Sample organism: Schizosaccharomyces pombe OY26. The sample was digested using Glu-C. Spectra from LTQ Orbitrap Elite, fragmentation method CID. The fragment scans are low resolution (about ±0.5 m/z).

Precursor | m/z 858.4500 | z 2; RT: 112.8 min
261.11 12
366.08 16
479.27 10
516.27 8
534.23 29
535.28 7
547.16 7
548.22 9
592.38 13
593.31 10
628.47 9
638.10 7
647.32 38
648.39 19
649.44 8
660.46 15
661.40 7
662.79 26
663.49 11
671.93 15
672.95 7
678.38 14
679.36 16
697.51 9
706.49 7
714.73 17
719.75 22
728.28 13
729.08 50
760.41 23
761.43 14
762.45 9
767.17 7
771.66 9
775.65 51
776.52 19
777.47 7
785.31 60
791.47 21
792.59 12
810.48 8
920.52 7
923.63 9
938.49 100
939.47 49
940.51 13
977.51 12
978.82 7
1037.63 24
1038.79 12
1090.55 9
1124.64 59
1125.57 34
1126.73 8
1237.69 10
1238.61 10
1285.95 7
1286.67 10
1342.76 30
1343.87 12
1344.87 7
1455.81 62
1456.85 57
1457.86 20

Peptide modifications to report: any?
No, there is none to report.

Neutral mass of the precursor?
Mass (neutral) 1714.885 Da, computed as (m/z − 1.00728) × 2.

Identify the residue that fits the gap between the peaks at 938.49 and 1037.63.
A residue mass of 99.07, that of valine (V), matches the observed gap of 99.14.

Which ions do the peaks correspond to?
261.11 is y2 +LE | 660.46 is y6 | 775.65 is y7 +D | 938.49 is y8 +Y | 1037.63 is y9 +V | 1124.64 is y10 +S | 1237.69 is y11 +L | 366.08 is b3 +MYA | 479.27 is b4 +L | 592.38 is b5 +L | 679.36 is b6 +S | 1342.76 is b12 | 671.93 is b12²⁺ | 1455.81 is b13 +L | 785.31 is b14²⁺ +L | 920.52 is y8-H2O | 760.41 is b7-H2O | 761.43 is b7-H2O 13C | 776.52 is y7 13C | 939.47 is y8 13C | 1038.79 is y9 13C | 1125.57 is y10 13C | 1343.87 is b12 13C | 1456.85 is b13 13C

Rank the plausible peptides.
MYALLSVYDKTGLLE (confidence 0.99)

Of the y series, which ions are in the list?
y2, y6, y7, y8, y9, y10 and y11.